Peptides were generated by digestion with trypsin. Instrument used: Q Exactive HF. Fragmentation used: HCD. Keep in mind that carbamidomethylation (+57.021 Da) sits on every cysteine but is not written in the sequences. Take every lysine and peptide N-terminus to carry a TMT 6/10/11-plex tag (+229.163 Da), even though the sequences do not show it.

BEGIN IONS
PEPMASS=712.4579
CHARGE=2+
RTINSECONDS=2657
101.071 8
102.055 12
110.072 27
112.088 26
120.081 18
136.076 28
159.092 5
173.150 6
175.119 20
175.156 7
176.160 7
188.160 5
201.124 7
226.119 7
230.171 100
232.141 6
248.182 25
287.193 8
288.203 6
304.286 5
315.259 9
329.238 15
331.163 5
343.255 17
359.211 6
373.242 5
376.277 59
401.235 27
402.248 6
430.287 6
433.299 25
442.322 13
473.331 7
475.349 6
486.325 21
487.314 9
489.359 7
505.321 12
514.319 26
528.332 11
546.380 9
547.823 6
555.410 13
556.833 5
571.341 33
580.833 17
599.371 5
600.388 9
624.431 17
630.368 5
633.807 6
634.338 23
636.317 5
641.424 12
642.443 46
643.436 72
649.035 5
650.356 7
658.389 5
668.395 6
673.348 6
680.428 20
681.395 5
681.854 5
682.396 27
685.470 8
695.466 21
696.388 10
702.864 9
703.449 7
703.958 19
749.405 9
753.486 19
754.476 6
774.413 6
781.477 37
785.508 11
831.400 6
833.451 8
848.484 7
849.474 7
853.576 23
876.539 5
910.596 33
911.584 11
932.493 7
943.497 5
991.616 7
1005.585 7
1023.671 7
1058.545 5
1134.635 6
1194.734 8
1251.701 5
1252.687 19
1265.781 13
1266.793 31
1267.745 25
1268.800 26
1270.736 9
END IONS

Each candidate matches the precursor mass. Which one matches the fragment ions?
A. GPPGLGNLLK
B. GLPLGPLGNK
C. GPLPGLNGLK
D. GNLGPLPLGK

Candidate D.

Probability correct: 99%
Labelled peaks:
| m/z | ion |
|---|---|
| 230.171 | cleaved tag |
| 287.193 | b1 |
| 373.242 | a2 |
| 376.277 | y1 |
| 401.235 | b2 |
| 433.299 | y2 |
| 486.325 | a3 |
| 514.319 | b3 |
| 546.380 | y3 |
| 571.341 | b4 |
| 643.436 | y4 |
| 668.395 | b5 |
| 703.449 | precursor-H2O²⁺ |
| 753.486 | a6 |
| 781.477 | b6 |
| 853.576 | y6 |
| 910.596 | y7 |
| 991.616 | b8 |
| 1023.671 | y8 |